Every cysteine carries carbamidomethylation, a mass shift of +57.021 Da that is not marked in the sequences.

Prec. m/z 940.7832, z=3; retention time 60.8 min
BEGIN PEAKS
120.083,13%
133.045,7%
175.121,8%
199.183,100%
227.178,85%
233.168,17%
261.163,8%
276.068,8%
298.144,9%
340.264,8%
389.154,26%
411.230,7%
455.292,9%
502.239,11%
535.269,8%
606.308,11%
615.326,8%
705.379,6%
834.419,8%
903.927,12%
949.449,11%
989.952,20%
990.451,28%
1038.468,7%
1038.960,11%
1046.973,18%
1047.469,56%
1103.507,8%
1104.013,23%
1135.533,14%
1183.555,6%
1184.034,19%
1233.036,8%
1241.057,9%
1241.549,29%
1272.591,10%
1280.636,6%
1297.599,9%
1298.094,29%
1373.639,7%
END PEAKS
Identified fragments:
ion	m/z
y1	175.12
y4	535.27
y5	606.31
y6	705.38
y7	834.42
y8	949.45
y9	1135.53
y10	1272.59
y11	1373.64
y15^2	903.93
y17^2	989.95
y18^2	1046.97
y19^2	1103.51
y21^2	1241.06
y22^2	1297.60
b2	227.18
b3	340.26
b4	455.29
b5	615.33
y18-NH3^2	1038.47
a2	199.18
internal DC	276.07
internal LDC	389.15
internal ILDC	502.24
immonium F	120.08
immonium C(cam)	133.05
y17^2 13C	990.45
Hits:
#1 LILDCLNGDATNFTHWDEVASSWR: 99%
PTMs: only the fixed ones
Monoisotopic mass: 2819.2973 Da
Protein match: Glucose-6-phosphate 1-dehydrogenase (zwf, A0AAW9JP76)
Location: 424-447
Organism: Carnobacterium maltaromaticum
Observed mass: 2819.328 Da
Order taken from the database: G8-D9, A10-F13, S21-W23

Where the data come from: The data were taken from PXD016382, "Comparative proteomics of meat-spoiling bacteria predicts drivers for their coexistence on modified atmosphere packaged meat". The sample: material: bacterial cells; medium: meat simulation medium; time: exponential growth phase. The protease used was trypsin. Data were collected with HCD fragmentation on Q Exactive HF-X.